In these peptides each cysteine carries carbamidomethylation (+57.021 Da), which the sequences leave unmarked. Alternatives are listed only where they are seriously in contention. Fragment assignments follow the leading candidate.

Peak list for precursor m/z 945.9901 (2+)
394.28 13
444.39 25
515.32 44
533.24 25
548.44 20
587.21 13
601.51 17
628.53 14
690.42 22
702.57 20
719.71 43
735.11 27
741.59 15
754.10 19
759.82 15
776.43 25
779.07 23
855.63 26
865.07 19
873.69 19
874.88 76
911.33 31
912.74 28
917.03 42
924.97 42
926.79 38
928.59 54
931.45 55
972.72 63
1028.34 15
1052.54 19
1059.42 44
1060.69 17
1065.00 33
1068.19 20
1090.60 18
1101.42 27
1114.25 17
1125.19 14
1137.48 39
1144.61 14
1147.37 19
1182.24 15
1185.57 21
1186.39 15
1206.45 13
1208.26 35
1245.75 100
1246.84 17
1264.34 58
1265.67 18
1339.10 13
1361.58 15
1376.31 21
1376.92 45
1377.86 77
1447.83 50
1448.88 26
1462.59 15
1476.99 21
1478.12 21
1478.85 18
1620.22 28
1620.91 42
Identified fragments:
444.39 → y4
515.32 → y5 +A
741.59 → y7 +LI
855.63 → y8 +N
912.74 → y9 +G
1059.42 → y10 +F
1245.75 → y12 +GE
874.88 → y17++
533.24 → b5
1376.92 → b13
1447.83 → b14 +A
628.53 → y6 or b6-H2O
1246.84 → y12 isotope
1448.88 → b14 isotope
Possible sequences:
  (carb)-VGGYILGEFGNLIAGDPR [high]
PTMs: carbamylation on the N-terminus
Calculated monoisotopic mass: 1889.9636 Da
Error: +1.1 ppm
Matched intensity: 29%
Backbone bonds with an ion: 9 of 17
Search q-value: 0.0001
Precursor neutral mass: 1889.966 Da
Order not fixed by the main ion series: G2-I5, G7-E8, G15-R18

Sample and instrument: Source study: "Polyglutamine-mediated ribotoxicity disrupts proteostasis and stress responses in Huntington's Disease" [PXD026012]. The study's record names Homo sapiens and Mus musculus. Recorded for this sample: method: CID, ion trap MS/MS peak list (MaxQuant). Proteins were subjected to digestion with trypsin. Low-resolution MS/MS; allow 0.5 m/z on fragment masses.